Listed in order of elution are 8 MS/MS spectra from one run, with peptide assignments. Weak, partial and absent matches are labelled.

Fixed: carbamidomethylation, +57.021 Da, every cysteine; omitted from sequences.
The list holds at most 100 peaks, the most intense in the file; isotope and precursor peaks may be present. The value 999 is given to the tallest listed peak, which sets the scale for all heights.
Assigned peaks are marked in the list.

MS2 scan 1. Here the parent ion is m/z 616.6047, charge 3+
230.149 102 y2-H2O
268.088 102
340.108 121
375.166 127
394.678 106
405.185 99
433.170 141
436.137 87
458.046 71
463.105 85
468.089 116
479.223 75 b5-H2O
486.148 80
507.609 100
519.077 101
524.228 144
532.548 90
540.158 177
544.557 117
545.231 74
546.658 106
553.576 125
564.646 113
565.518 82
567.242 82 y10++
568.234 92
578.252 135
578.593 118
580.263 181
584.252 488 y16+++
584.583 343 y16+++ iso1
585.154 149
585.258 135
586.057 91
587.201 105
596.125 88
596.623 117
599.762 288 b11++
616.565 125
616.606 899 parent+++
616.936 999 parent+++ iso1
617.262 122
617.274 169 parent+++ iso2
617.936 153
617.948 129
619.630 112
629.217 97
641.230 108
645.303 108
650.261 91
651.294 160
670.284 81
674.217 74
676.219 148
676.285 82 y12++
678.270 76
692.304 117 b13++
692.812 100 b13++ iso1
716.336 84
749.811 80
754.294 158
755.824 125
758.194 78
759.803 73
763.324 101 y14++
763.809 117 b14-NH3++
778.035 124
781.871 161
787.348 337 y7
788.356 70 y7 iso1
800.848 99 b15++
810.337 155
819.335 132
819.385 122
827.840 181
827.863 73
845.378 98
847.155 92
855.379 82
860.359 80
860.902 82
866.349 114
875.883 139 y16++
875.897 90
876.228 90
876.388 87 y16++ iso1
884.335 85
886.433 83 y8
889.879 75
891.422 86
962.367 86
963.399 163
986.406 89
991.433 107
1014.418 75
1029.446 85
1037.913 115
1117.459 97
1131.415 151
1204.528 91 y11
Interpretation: PPQSSFASCVHGQCGTK
Estimated confidence: 99%

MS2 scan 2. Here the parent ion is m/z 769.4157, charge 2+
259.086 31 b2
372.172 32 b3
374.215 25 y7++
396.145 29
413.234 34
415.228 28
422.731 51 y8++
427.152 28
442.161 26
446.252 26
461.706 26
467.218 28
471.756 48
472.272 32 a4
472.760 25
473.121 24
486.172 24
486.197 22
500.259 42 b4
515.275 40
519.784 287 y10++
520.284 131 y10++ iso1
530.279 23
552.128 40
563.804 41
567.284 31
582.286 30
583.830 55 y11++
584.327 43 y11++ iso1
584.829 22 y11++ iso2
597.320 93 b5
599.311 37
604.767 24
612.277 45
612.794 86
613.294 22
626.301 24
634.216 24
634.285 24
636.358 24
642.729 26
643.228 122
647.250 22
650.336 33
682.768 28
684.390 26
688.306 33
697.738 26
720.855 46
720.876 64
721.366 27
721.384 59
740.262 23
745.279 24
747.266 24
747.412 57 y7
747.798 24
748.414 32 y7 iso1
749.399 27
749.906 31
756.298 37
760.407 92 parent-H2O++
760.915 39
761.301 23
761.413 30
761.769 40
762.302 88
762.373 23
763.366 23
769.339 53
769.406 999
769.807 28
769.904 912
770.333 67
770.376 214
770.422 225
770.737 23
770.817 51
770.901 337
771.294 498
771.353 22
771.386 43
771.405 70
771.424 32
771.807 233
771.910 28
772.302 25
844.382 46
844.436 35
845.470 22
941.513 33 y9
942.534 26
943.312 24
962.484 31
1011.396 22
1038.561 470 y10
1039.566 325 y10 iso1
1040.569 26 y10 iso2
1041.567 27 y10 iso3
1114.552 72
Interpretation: EEIKPPPPPSPPPR
Estimated confidence: 65%
Other candidates: something else 35%

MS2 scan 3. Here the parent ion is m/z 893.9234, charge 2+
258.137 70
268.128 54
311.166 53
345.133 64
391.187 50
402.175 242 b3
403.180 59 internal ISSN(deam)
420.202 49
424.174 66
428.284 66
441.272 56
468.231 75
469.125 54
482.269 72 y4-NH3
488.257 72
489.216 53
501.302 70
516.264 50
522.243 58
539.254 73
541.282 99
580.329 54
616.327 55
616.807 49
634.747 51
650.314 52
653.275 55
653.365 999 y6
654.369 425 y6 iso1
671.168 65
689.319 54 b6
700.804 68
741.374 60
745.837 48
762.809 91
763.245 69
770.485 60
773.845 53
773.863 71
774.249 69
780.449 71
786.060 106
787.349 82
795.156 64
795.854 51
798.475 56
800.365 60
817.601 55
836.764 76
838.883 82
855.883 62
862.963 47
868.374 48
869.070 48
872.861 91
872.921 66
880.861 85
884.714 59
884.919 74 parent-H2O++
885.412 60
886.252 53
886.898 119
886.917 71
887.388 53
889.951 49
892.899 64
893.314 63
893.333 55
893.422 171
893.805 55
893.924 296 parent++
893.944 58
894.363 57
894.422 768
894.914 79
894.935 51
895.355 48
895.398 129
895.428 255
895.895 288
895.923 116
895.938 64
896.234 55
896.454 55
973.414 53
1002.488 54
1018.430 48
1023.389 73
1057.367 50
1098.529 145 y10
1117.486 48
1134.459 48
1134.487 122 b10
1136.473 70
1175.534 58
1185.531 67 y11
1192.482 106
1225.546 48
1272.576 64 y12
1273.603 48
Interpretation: LQCISSN(deam)GCIPGPNLR
Estimated confidence: 45%
Other candidates: something else 55%

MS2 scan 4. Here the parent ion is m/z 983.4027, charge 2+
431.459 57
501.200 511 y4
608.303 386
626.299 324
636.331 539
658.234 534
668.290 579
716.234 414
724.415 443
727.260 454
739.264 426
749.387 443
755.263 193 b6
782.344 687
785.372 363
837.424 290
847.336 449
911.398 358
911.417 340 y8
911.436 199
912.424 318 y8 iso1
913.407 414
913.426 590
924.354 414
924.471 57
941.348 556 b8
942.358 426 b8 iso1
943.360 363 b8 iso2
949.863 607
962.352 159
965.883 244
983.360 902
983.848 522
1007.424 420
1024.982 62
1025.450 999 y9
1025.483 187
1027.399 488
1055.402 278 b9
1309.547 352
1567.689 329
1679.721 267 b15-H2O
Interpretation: SCESQYSVNPELATMSY
Estimated confidence: 90%

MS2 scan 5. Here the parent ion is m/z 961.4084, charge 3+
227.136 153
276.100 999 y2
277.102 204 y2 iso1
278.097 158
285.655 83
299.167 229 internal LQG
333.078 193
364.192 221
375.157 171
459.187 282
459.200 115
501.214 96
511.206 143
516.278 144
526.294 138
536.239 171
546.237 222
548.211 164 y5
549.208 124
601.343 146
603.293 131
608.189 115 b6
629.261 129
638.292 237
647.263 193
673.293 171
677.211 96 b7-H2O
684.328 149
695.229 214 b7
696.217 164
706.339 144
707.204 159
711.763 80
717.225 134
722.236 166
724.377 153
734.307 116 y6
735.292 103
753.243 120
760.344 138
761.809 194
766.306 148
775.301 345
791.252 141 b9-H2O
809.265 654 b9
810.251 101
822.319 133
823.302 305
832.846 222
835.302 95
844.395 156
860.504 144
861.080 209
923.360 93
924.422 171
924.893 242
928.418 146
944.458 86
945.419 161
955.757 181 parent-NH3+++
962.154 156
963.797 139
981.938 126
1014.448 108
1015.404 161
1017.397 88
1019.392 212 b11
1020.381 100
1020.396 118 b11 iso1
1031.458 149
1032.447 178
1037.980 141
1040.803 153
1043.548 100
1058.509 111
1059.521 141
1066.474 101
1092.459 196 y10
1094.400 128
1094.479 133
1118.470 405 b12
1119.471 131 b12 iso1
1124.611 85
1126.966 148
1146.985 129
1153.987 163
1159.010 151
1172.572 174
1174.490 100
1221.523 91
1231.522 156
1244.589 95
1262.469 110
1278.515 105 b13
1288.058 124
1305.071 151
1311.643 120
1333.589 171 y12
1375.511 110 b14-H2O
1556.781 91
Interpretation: STCSGDSGGPLVCDGVLQGITSWGSQPC
Estimated confidence: 90%

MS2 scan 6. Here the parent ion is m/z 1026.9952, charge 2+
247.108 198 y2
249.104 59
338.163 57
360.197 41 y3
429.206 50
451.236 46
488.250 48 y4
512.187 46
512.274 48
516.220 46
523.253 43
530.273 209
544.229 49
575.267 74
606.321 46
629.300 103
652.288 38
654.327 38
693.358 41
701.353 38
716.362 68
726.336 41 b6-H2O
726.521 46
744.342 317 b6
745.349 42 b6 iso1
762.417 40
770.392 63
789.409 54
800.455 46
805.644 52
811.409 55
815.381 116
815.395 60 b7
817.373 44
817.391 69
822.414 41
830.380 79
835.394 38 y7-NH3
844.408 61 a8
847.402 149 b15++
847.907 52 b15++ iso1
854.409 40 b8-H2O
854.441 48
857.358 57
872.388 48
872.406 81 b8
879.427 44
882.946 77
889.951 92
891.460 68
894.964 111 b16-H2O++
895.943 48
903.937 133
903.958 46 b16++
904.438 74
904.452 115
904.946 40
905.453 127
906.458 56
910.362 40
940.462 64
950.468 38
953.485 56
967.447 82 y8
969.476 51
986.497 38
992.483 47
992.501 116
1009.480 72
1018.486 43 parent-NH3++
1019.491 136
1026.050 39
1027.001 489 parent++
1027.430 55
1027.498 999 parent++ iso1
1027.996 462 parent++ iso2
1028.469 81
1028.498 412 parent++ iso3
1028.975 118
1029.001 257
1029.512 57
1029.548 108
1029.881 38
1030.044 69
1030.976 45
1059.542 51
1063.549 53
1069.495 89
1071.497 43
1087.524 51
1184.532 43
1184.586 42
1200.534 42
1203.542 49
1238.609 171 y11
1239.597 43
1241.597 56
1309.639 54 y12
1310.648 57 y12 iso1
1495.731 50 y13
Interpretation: LEDSLWAGLTDQHVQLPM
Estimated confidence: 70%
Other candidates: something else 30%

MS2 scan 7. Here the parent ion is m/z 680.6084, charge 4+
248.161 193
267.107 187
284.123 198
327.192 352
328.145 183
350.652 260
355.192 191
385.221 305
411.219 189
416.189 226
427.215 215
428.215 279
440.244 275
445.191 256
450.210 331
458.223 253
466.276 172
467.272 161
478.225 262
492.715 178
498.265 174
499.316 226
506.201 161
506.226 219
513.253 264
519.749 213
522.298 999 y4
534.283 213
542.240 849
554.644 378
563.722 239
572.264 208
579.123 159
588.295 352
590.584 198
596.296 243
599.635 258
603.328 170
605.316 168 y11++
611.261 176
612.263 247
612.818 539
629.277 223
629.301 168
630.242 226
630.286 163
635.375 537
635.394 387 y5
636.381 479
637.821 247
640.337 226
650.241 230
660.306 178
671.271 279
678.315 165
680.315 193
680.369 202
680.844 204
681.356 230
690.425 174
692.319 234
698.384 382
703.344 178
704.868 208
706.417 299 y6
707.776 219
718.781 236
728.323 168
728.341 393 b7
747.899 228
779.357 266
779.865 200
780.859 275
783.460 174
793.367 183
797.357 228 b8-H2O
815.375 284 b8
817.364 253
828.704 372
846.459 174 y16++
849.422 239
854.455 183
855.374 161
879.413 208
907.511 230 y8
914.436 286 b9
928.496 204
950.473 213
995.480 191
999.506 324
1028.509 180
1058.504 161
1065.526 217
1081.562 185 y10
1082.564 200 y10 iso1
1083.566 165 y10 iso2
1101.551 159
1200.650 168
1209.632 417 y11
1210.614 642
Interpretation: VSPETVDSVIIGNVVQSSSNAIYLAR isolated at M+1
Estimated confidence: 90%

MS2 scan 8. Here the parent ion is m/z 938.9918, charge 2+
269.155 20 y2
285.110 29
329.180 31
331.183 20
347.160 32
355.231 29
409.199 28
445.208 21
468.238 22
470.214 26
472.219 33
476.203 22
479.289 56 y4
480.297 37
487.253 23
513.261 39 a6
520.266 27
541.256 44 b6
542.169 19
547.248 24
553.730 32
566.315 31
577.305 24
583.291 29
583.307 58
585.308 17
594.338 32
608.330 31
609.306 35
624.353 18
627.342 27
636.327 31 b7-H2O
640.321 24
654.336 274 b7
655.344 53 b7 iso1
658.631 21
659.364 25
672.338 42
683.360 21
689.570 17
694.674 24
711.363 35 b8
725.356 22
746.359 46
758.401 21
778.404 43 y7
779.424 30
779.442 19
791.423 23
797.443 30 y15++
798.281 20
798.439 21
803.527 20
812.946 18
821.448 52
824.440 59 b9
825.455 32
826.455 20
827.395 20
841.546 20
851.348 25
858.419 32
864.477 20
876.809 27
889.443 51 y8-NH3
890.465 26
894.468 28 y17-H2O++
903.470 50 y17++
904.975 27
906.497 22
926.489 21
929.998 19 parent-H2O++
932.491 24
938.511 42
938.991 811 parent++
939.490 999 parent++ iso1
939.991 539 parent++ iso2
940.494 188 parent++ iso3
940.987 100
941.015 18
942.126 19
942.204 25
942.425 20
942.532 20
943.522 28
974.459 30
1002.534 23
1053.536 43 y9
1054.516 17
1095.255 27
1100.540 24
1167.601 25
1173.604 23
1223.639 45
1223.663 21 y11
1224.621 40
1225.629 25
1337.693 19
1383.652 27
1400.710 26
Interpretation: APDSGLLGLFQGQNPLLH
Estimated confidence: 90%

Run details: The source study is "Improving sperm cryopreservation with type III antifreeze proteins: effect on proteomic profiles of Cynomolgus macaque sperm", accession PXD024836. Recorded for this sample: organism: Macaca fascicularis; material: sperm. Proteins were subjected to digestion with trypsin. Data were collected on timsTOF Pro.